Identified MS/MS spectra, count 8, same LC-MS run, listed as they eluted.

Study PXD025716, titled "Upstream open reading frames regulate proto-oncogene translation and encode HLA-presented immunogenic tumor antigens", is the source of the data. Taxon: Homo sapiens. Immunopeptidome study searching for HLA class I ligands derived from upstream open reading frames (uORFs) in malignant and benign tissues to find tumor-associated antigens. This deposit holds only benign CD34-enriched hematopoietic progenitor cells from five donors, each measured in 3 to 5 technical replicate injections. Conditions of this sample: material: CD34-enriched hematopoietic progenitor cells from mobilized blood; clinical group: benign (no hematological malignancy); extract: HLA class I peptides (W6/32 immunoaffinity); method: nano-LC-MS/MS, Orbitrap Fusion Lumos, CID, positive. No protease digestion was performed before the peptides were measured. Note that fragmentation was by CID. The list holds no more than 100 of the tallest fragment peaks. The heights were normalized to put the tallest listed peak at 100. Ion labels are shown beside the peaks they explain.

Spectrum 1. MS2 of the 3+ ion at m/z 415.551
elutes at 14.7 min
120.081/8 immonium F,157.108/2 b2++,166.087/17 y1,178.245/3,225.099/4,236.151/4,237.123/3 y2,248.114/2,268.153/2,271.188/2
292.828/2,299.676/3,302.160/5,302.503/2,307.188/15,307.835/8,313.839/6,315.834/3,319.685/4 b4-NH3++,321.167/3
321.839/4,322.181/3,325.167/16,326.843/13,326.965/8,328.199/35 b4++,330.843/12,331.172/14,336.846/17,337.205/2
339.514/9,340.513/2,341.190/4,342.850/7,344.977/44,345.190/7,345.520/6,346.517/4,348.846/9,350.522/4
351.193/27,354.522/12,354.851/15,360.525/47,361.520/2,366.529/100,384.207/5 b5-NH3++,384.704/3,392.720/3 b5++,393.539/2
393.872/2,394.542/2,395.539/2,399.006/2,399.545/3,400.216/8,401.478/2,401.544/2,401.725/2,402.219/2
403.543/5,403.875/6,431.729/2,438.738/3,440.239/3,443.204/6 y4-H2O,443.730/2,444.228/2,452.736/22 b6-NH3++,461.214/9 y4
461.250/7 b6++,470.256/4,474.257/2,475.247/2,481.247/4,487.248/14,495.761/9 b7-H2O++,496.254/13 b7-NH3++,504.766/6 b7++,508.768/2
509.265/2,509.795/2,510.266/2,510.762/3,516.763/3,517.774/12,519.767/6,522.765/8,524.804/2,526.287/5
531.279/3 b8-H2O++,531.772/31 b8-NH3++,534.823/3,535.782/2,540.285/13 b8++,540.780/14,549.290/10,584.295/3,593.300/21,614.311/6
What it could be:
1) RRWREHSAF, 0.99

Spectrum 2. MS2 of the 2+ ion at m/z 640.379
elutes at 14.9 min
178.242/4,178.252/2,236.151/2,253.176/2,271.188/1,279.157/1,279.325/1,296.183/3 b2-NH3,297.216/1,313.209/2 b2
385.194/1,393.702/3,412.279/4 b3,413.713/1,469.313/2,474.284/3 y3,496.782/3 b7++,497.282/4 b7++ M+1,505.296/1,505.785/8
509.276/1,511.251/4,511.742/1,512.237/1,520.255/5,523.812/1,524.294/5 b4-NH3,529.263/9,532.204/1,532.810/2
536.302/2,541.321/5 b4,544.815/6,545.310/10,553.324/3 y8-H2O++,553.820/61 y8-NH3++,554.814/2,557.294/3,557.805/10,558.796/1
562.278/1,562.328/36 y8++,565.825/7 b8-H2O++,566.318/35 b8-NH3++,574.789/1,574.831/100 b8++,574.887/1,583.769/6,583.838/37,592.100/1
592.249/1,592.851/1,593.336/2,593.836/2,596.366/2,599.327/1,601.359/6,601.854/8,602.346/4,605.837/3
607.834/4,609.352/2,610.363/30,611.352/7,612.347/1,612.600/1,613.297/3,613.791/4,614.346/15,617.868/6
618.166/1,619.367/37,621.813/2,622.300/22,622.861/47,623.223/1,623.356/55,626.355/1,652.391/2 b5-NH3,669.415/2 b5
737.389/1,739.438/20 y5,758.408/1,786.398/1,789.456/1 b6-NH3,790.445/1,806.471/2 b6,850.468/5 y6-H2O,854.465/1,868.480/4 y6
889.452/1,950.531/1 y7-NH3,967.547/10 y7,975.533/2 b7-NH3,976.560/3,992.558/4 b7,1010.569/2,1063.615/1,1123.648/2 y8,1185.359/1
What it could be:
1) RRVEKHWRL, 0.99

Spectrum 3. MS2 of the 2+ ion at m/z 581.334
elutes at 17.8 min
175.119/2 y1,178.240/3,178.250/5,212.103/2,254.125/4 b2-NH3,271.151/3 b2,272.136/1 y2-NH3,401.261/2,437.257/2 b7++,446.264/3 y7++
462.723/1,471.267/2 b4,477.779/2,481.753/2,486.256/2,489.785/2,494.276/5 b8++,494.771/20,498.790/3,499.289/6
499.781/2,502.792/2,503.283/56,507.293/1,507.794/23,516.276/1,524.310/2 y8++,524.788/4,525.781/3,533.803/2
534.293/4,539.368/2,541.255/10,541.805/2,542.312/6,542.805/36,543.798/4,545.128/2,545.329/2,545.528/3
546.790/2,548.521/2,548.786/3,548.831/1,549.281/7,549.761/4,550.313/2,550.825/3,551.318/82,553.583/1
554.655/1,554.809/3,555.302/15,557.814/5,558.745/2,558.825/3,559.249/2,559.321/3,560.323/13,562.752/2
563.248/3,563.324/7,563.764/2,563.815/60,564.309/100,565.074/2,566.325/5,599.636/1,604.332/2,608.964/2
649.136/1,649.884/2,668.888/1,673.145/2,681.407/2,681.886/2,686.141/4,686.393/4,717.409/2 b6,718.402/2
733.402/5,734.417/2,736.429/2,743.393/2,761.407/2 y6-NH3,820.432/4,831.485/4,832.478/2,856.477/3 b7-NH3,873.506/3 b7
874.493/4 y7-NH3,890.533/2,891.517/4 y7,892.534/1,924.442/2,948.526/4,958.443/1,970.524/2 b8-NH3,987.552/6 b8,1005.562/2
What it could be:
1) NRLSFVRNR, 0.90

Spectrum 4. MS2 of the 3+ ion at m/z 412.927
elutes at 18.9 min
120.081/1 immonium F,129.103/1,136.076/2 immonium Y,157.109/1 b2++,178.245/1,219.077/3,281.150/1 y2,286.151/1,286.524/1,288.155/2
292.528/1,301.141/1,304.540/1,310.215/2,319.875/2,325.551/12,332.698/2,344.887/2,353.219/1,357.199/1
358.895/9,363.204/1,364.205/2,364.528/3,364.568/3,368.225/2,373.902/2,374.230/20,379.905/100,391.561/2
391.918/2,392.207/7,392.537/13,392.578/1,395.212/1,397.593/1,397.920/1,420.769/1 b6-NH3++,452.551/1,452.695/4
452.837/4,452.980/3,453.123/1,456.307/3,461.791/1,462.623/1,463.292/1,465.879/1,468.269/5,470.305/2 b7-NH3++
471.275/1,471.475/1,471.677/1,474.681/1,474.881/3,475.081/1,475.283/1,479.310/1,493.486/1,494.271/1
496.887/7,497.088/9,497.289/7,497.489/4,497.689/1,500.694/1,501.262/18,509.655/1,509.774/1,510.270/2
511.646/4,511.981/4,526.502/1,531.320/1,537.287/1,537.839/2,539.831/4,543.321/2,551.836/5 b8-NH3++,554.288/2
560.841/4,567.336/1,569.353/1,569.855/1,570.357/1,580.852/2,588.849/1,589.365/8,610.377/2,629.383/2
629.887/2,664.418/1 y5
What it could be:
1) RRFIKRVYV, 0.90

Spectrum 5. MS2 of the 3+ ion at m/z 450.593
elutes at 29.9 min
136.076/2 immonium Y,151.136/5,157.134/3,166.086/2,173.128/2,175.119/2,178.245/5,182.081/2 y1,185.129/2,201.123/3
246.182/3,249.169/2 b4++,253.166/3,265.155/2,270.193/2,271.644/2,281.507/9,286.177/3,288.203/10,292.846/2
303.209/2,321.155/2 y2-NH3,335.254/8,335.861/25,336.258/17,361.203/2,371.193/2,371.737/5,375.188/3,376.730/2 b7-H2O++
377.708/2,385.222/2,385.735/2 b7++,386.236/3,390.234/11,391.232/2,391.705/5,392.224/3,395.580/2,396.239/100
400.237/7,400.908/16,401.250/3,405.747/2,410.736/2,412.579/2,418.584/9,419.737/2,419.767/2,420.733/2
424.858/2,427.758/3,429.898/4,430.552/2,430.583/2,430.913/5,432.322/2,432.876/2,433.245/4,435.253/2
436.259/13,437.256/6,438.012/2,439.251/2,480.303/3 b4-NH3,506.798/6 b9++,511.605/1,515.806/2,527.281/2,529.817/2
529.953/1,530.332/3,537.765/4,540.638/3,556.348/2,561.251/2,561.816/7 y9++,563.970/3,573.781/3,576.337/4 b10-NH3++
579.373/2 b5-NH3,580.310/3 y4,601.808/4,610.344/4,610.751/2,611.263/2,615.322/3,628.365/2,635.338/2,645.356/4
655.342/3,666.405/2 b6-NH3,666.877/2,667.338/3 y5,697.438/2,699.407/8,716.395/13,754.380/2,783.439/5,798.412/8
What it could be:
1) ARLRVSSEIRY, 0.90

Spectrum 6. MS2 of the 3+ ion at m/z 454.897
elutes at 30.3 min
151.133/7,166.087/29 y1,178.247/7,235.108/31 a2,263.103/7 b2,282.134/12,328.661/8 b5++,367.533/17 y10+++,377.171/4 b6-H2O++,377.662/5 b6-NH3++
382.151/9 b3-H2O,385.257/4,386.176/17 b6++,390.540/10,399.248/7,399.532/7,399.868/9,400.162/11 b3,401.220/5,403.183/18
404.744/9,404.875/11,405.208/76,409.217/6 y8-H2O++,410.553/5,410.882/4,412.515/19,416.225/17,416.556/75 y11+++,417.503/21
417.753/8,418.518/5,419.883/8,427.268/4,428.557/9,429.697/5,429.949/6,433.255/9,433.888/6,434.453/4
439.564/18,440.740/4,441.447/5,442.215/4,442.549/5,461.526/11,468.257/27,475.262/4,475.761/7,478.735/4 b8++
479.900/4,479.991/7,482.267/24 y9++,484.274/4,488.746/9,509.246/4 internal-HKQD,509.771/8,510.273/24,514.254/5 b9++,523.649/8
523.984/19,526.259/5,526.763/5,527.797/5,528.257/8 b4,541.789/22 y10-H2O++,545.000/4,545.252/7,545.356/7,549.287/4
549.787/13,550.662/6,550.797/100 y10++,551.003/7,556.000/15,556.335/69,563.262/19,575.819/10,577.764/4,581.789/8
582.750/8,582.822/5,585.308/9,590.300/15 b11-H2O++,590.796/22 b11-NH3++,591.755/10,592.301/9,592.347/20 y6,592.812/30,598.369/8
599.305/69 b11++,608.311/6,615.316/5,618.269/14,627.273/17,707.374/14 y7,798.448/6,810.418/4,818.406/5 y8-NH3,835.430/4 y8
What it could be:
1) DFHKQDGKAGLF, 0.99

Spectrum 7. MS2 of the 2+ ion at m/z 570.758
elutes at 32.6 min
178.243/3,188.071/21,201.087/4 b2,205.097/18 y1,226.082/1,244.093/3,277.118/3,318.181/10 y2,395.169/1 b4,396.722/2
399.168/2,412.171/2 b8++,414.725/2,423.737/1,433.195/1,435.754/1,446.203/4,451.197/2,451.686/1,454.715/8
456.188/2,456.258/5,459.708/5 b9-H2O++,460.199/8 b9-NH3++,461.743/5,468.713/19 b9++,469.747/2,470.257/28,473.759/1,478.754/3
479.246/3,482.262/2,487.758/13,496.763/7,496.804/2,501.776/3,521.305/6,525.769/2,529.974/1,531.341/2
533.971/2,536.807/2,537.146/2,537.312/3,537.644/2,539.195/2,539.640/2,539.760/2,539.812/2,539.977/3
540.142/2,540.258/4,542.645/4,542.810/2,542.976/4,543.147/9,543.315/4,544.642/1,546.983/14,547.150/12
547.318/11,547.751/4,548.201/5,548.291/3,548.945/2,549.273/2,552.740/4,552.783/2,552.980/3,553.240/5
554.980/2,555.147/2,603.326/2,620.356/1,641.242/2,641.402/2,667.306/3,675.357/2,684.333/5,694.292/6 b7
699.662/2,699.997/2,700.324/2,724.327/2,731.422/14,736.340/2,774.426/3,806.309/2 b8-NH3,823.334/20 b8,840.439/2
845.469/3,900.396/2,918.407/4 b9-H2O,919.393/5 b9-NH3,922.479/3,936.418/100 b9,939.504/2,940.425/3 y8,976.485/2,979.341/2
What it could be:
1) AEGHGNQELW, 0.99

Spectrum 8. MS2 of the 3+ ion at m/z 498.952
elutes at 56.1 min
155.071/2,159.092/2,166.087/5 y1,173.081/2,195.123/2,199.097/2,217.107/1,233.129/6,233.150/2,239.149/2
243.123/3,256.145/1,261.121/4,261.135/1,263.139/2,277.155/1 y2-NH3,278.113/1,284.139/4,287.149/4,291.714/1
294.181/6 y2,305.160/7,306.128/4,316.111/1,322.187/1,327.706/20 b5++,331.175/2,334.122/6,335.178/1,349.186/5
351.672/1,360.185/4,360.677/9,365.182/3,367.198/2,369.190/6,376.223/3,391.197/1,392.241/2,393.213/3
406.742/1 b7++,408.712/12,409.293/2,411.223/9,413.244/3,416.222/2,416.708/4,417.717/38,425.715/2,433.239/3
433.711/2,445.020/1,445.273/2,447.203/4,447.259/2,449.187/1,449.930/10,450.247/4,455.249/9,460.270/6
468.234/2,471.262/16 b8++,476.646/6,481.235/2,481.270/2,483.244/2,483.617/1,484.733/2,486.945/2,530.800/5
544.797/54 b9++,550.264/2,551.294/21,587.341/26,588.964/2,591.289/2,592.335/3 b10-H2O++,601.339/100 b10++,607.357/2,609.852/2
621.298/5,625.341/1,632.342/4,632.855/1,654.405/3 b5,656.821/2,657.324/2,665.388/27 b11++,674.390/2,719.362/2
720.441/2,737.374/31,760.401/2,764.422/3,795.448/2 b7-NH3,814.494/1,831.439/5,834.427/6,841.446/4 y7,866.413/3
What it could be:
1) RRILDSAEFIKF, 0.99